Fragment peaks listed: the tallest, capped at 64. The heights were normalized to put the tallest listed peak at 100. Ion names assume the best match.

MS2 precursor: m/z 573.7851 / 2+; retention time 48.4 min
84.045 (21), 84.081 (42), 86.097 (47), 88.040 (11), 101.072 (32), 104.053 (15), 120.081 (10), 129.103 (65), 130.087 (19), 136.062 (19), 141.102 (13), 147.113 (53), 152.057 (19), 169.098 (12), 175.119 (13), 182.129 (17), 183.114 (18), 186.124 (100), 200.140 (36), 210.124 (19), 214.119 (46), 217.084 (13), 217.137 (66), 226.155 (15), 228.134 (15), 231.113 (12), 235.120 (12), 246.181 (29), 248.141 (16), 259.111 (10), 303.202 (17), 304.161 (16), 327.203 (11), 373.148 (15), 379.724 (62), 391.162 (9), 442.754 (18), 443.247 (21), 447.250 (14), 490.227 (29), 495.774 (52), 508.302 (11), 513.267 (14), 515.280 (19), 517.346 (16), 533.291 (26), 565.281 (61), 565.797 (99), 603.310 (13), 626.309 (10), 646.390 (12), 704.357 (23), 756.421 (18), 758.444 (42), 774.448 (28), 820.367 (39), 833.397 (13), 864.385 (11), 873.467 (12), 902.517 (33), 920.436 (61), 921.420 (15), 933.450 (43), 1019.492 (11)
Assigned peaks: 147.11 = y1, 820.37 = y7, 933.45 = y8, 214.12 = b2, 327.20 = b3, 129.10 = y1-18, 130.09 = y1-17, 186.12 = a2, 84.05 = imm E-18, 84.08 = imm K-17, 86.10 = imm L/I, 101.07 = imm Q
Best candidate: NVISQEEAEK (confidence 90%)
Molecular formula: C47H79N13O20 | Theoretical neutral mass: 1145.5564 Da | Share of listed intensity explained: 30% | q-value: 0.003 | Taxon: Staphylococcus aureus | Stretches of unproven order: N1-V2, S4-E9
Further peaks fit a co-eluting peptide: QVSETLGEER [z=2] - 175.12 = y1, 228.13 = b2, 304.16 = y2, 490.23 = y4, 603.31 = y5, 704.36 = y6, 833.40 = y7, 920.44 = y8

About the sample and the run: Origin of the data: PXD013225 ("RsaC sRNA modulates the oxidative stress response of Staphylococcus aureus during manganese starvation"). Sampled organism(s): Staphylococcus aureus. Conditions of this sample: material: cytoplasmic proteins; method: label-free nanoLC-MS/MS. Digestion enzyme: trypsin.